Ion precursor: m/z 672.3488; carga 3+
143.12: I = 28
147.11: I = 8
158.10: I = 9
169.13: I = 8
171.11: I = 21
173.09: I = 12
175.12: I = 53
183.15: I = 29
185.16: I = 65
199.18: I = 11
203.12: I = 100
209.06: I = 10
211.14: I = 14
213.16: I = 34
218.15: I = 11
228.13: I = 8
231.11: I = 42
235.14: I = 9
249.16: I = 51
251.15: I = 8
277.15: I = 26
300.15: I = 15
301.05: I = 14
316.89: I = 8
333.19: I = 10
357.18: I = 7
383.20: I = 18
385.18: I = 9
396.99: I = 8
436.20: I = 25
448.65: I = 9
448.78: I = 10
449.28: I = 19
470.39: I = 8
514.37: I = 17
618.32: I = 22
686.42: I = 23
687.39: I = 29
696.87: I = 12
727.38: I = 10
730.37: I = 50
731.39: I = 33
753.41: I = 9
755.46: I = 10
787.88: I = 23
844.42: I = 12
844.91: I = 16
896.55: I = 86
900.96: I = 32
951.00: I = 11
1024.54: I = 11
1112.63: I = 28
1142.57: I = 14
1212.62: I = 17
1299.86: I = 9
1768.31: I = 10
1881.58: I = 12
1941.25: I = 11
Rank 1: LYVADAGLAC[Carbamidomethyl]HLLGIDSAR
Probability: 90%
Molecular formula: C88H143N25O27S
Calculated monoisotopic mass: 2014.0306 Da
Error: -3.0 ppm
From protein: ATPase (AAA+ superfamily) (NITMOv2_3901, A0A0K2GH46)
Organism: Nitrospira moscoviensis
Identified fragments:
  175.12 y1
  249.16 a2
  277.15 b2
  333.19 y3
  618.32 y6
  727.38 y14++
  1212.62 y11

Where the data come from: Organism of origin: Nitrospira moscoviensis. Conditions of this sample: run type: fraction series; strain: M-1; genome: NZ_CP011801.1; material: cells; medium: NOB mineral salts medium with nitrite; setting: membrane bioreactor, steady state; extract: soluble protein fraction, high pH reversed-phase fractionated; fraction: high pH fraction 7. The enzyme used for digestion was trypsin. Measurements were performed with Q Exactive as the instrument.